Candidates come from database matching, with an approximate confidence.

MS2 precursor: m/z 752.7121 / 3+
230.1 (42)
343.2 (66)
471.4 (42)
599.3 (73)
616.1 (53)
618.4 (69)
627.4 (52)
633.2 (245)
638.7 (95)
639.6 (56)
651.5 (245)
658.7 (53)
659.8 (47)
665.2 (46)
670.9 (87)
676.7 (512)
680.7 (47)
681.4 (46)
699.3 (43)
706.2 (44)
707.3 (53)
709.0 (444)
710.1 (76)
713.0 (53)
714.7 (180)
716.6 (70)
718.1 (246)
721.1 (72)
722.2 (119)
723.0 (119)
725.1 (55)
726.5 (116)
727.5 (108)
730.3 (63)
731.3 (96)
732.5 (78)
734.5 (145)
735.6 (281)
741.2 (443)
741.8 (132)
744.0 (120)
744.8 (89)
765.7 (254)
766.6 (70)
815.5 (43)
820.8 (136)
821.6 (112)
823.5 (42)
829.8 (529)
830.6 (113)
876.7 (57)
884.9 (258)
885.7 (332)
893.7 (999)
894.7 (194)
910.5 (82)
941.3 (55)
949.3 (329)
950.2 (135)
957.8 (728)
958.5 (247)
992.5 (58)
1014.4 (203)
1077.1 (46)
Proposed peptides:
#1 DNLQQQLDANEQKIEEGKR [confident]
Theoretical neutral mass: 2255.1142 Da
Mass error: +0.1 ppm
Intensity explained: 48%
Order not fixed by the main ion series: N10-K13, G17-R19
Matched peaks: b2+ (230.1), b5+ (599.3), y10++ (616.1), y5+ (618.4), y16+++ (638.7), y11++ (651.5), y17+++ (676.7), y12++ (709.0), y18+++ (714.7), y6+ (731.3), y13++ (765.7), b7-NH3+ (823.5), y14++ (829.8), y15++ (893.7), b16++ (949.3), y16++ (957.8), y17++ (1014.4)

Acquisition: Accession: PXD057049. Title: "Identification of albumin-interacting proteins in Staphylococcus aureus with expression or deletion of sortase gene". Origin (species): Staphylococcus aureus. Experimental condition: genotype: srtA deletion; treatment: albumin bait; extract: albumin pull-down. Cleavage enzyme: trypsin. Mass spectrometer: LTQ Orbitrap Elite. Fragmentation method: CID. Fragment masses are of low resolution, good to about 0.5 m/z.